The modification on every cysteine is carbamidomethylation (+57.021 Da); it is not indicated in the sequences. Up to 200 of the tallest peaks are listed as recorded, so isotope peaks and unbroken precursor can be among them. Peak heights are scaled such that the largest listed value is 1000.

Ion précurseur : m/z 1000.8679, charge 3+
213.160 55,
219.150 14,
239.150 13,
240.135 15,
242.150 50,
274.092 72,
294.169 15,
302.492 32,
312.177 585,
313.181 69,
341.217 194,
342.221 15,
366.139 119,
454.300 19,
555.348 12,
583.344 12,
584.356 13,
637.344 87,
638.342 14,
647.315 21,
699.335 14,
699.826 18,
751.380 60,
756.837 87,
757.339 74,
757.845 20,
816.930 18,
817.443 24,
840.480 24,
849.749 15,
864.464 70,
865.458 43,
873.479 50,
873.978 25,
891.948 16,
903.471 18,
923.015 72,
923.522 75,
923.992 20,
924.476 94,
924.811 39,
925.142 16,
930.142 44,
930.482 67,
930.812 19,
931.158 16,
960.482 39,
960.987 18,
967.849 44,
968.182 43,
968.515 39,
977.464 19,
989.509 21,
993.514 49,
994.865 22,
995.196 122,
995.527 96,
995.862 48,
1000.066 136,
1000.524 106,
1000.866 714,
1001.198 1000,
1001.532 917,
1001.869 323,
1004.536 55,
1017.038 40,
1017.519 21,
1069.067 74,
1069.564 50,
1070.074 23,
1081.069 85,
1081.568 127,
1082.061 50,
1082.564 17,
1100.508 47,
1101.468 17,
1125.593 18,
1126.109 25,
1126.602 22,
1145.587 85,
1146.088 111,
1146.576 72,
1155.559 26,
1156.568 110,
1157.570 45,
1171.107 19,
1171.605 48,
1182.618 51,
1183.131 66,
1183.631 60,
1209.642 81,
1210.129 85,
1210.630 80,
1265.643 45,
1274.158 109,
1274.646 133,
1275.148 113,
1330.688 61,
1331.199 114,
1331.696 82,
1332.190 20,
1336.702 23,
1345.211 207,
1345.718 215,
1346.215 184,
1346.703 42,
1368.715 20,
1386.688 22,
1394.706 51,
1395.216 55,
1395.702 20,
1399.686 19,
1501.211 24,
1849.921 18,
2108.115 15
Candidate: VLQIEKEGAIHREELVYELNPLDHR (99%)
Modified residues: none | Molecular formula: C133H214N38O41 | Calculated mass: 2999.5829 Da | Error: -0.3 ppm | Bond coverage: 18 of 24 | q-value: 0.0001 | Measured neutral mass: 2999.582 Da | Order not fixed by the main ion series: G8-A9, R12-E14, P21-D23, H24-R25
Assigned peaks:
  213.160 b2
  242.150 internal LQ
  294.169 y2-H2O
  312.177 y2
  313.181 y2 13C
  341.217 b3
  342.221 b3 13C
  454.300 b4
  555.348 a5
  583.344 b5
  637.344 y5
  638.342 y5 13C
  751.380 y6
  816.930 b14^2
  840.480 b7
  864.464 y7
  873.479 b15^2
  873.978 b15^2 13C
  891.948 y14^2
  923.015 b16^2
  923.522 b16^2 13C
  930.142 y23^3
  930.482 y23^3 13C
  930.812 y23^3 13C2
  960.482 y15^2
  960.987 y15^2 13C
  967.849 y24^3
  968.182 y24^3 13C
  968.515 y24^3 13C2
  993.514 y8
  994.865 parent-H2O^3
  995.196 parent-NH3^3
  995.527 parent-NH3^3 13C
  995.862 parent-NH3^3 13C2
  1000.866 parent^3
  1001.198 parent^3 13C
  1001.532 parent^3 13C2
  1001.869 parent^3 13C3
  1004.536 b17^2
  1017.038 y16^2
  1069.067 b18^2
  1069.564 b18^2 13C
  1070.074 b18^2 13C2
  1081.069 y18^2
  1081.568 y18^2 13C
  1082.061 y18^2 13C2
  1082.564 y18^2 13C3
  1125.593 b19^2
  1145.587 y19^2
  1146.088 y19^2 13C
  1156.568 y9
  1157.570 y9 13C
  1182.618 b20^2
  1209.642 y20^2
  1265.643 y21-NH3^2
  1274.158 y21^2
  1330.688 y22^2
  1331.199 y22^2 13C
  1331.696 y22^2 13C2
  1332.190 y22^2 13C3
  1336.702 b23-NH3^2
  1345.211 b23^2
  1345.718 b23^2 13C
  1346.215 b23^2 13C2
  1368.715 y11
  1394.706 y23^2
  1395.216 y23^2 13C

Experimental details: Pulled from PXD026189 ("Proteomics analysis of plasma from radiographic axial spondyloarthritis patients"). Sampled organism(s): Homo sapiens. Experimental condition: material: depleted plasma; treatment: adalimumab; clinical group: axial spondyloarthritis, non-responder. Digestion was done with trypsin. Spectrometer: Q Exactive HF.